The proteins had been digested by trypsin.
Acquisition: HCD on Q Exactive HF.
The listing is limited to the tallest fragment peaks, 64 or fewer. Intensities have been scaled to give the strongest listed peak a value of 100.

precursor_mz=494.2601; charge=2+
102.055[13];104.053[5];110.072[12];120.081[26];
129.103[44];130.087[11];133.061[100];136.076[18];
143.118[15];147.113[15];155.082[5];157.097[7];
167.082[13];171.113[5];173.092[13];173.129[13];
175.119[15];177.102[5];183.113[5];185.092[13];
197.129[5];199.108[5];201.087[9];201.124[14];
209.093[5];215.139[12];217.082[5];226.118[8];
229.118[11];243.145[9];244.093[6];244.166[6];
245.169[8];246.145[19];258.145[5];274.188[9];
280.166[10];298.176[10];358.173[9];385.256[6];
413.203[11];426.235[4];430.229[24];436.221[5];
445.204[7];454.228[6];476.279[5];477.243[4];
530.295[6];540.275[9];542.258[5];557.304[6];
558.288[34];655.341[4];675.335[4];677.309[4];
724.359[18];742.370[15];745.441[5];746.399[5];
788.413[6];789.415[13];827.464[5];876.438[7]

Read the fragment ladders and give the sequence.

The neutral mass is 986.506 Da for the 2+ precursor at m/z 494.2601.

y series, C-terminal residue first, counted from water plus a proton (19.018):
y1 133.061: +114.043 = N
y2 246.145: +113.084 = L/I
y4 430.229: +184.084 = a mass that would fit P + S
Gap between the last y ion and the whole peptide (MH+): 557.28 = an unassigned stretch

The b ladder begins at 1.007 (a proton) and is read from the N-terminus:
b2 243.145: +242.138 = a mass that would fit E + L/I, or K + N
b3 358.173: +115.028 = D
b4 445.204: +87.031 = S
b5 558.288: +113.084 = L/I
b6 655.341: +97.053 = P
b7 742.370: +87.029 = S
(MH+ - H2O) less the final b ion: 227.13 = a mass that would fit A + R, or L/I + N, or Q + V

These singly charged ions give only part of the sequence: <242.138>DSLPSLN. L is written for L/I.

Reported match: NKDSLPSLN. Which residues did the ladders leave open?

242.138: NK, 242.138 by calculation
Peptide mass: 986.503 Da (calculated).

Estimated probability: 99%
Peak annotations: 133.061 y1, 558.288 b5, 430.229 y4, 246.145 y2, 724.359 b7-H2O, 742.370 b7, 413.203 y4-NH3, 229.118 y2-NH3, 298.176 internal SLP, 280.166 internal SLP-H2O, 358.173 b3, 243.145 b2, 540.275 b5-H2O, 226.118 b2-NH3, 445.204 b4, 530.295 a5, 655.341 b6